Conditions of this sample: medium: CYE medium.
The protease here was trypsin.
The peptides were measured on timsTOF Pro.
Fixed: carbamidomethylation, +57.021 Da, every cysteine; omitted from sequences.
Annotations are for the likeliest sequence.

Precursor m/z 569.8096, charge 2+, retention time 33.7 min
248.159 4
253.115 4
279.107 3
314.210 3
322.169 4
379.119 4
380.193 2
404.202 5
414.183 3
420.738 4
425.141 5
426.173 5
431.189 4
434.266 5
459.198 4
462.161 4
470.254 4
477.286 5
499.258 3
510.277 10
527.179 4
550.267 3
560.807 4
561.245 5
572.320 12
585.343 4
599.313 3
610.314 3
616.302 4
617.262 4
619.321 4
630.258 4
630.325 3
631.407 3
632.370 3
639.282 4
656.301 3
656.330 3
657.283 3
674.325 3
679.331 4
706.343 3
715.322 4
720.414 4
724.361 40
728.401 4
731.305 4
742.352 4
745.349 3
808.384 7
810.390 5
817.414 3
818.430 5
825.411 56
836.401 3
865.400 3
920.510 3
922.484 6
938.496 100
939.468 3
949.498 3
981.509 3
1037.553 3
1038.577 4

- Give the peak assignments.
  y2	248.159
y5	610.314
y6	724.361
y7	825.411
y8	938.496
y9	1037.553
b3	314.210
y6-H2O	706.343
y7-NH3	808.384
y7-H2O++	404.202
y9-H2O++	510.277
parent-H2O++	560.807
int TNNT	431.189

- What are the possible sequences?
  TVLTNNTFTK (prob. 99%)

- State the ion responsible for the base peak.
  m/z 938.496 is identified as y8, representing the last 8 residues (LTNNTFTK), charge 1+.